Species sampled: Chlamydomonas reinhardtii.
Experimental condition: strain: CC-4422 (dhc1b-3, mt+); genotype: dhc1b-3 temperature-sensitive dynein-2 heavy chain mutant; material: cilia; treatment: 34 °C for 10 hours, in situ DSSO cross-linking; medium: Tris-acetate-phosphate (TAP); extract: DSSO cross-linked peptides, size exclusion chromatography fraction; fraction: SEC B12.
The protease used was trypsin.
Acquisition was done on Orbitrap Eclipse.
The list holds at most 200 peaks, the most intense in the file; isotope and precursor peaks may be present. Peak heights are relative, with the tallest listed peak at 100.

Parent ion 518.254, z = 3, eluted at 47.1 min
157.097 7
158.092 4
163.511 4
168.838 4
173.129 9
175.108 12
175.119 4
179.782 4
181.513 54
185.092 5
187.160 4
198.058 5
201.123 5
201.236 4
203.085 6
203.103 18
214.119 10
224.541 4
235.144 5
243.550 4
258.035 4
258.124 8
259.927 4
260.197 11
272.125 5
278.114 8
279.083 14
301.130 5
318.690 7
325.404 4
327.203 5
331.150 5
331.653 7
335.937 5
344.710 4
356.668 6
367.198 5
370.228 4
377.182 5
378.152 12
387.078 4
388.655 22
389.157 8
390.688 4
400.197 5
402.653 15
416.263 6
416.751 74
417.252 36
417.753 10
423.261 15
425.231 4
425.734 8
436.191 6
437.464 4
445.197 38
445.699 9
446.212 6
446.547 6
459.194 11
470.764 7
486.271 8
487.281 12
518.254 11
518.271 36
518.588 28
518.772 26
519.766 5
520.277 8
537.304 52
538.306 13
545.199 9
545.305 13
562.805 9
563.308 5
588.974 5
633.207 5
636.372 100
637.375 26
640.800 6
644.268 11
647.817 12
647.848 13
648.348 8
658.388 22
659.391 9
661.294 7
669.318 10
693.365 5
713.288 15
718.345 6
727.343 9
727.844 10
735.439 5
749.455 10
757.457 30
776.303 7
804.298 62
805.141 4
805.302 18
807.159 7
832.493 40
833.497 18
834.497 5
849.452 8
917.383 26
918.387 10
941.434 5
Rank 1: VYHEDC(cam)IVNYLK (prob. 99%)
Theoretical neutral mass: 1551.7392 Da
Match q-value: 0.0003
Protein: Histone-lysine N-methyltransferase NSD-like PHD zinc finger domain-containing protein (CHLRE_17g745597v5, A8JI37)
Location: 34-45
Order not shown by the fragments: Y2-H3, E4-D5, L11-K12
Peak annotations: 260.197 [y2] | 423.261 [y3] | 537.304 [y4] | 636.372 [y5] | 318.690 [y5²⁺] | 749.455 [y6] | 727.343 [y11²⁺] | 400.197 [b3] | 644.268 [b5] | 804.298 [b6] | 402.653 [b6²⁺] | 917.383 [b7] | 459.194 [b7²⁺] | 520.277 [y4-NH3] | 718.345 [y11-H2O²⁺] | 235.144 [a2] | 776.303 [a6] | 518.254 [precursor³⁺] | 327.203 [internal-IVN] | 377.182 [internal-VNY] | 545.199 [internal-YHED] | 538.306 [y4 iso1] | 637.375 [y5 iso1] | 727.844 [y11²⁺ iso1] | 805.302 [b6 iso1] | 918.387 [b7 iso1]